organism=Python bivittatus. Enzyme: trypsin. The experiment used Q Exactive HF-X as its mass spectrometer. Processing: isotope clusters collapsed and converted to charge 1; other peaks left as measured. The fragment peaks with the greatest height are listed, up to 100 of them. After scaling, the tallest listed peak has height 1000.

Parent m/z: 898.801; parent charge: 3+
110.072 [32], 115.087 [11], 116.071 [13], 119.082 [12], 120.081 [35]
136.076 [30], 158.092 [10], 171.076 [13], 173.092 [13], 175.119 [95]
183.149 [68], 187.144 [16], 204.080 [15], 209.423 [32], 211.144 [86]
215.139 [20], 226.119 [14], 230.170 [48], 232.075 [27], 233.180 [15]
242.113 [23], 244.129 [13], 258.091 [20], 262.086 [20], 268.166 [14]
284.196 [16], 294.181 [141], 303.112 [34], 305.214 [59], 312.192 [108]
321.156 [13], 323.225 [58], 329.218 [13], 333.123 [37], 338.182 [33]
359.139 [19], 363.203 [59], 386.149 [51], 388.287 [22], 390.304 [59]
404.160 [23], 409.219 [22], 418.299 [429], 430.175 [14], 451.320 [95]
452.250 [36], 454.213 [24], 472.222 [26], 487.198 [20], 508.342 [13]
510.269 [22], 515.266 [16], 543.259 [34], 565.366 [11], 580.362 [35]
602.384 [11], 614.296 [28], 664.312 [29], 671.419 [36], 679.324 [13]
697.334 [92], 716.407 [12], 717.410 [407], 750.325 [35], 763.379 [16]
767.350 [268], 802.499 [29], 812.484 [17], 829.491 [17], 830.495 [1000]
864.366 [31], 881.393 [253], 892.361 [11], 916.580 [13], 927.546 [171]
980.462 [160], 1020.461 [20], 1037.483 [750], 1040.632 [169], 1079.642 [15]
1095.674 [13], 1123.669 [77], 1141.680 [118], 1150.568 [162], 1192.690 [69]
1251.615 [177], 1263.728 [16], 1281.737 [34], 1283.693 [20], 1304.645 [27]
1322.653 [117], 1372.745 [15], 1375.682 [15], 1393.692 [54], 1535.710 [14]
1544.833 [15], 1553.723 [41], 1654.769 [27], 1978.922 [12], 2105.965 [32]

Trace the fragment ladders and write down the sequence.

The neutral mass calculated from the precursor m/z 898.801 and charge 3+ is 2693.381 Da.

y series, reading in from the C-terminus, initial value water plus a proton (19.018):
y1 175.119: +156.101 = R
y2 338.182: +163.063 = Y
y3 409.219: +71.037 = A
y4 510.269: +101.050 = T
y6 767.350: +257.081 = possibly C(+57.02) + P
y7 881.393: +114.043 = N
y8 980.462: +99.069 = V
y9 1037.483: +57.021 = G
y10 1150.568: +113.085 = L/I
y11 1251.615: +101.047 = T
y12 1322.653: +71.038 = A
y13 1393.692: +71.039 = A
y14 1553.723: +160.031 = C(+57.02)
y15 1654.769: +101.046 = T
Gap between the last y ion and the whole peptide (MH+): 1039.62 = a gap, not read here

b ladder as read from the N-terminus, with a proton (1.007) as the base:
b1 418.299: +417.292 = L/I with the terminal +304.21
b3 602.384: +184.085 = possibly P + S
b4 717.410: +115.026 = D
b5 830.495: +113.085 = L/I
b6 927.546: +97.051 = P
b7 1040.632: +113.086 = L/I
b8 1141.680: +101.048 = T
b10 1372.745: +231.065 = possibly A + C(+57.02)
b12 1544.833: +172.088 = possibly A + T

That gives [TMTpro]-L{184.085}DLPLTC[Carbamidomethyl]AATLGVN{257.081}TAYR; these steps do not settle the rest. Any L could be I.

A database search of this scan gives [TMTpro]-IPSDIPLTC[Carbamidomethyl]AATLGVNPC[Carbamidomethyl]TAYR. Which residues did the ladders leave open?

PS weighs 184.085, for the gap of 184.085.
PC[Carbamidomethyl] weighs 257.083, for the gap of 257.081.
Peptide mass: 2693.384 Da (calculated).

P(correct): 99%
Marked peaks:
ion	m/z
b5	830.495
y9	1037.483
b1	418.299
b4	717.410
y6	767.350
y7	881.393
y11	1251.615
b6	927.546
b7	1040.632
y10	1150.568
y8	980.462
PLT-H2O internal	294.181
b8	1141.680
y12	1322.653
PLT internal	312.192
y1	175.119
IP internal	211.144
b8-H2O	1123.669
IP-CO internal	183.149
cleaved tag	305.214
a1	390.304
y13	1393.692
y14	1553.723
TC[Carbamidomethyl]A internal	333.123
y6-NH3	750.325
C[Carbamidomethyl]AA internal	303.112
PLTC[Carbamidomethyl]A internal	543.259
y2	338.182
y7-NH3	864.366
Y immonium	136.076
a5	802.499
PLTC[Carbamidomethyl]AA internal	614.296
y15	1654.769
C[Carbamidomethyl]A internal	232.075
y12-H2O	1304.645
PLTC[Carbamidomethyl] internal	472.222
TC[Carbamidomethyl]AA internal	404.160
y4	510.269
y3	409.219
LT internal	215.139
TC[Carbamidomethyl] internal	262.086
PC[Carbamidomethyl] internal	258.091
y9-NH3	1020.461
b9-H2O	1283.693
PC[Carbamidomethyl]T internal	359.139
b5-H2O	812.484
LT-CO internal	187.144
y13-H2O	1375.682
b12	1544.833
C[Carbamidomethyl]A-CO internal	204.080
b10	1372.745
y14-H2O	1535.710
PC[Carbamidomethyl]TA internal	430.175
AAT-H2O internal	226.119
AAT internal	244.129
y2-NH3	321.156
AT internal	173.092
b3	602.384
y1-NH3	158.092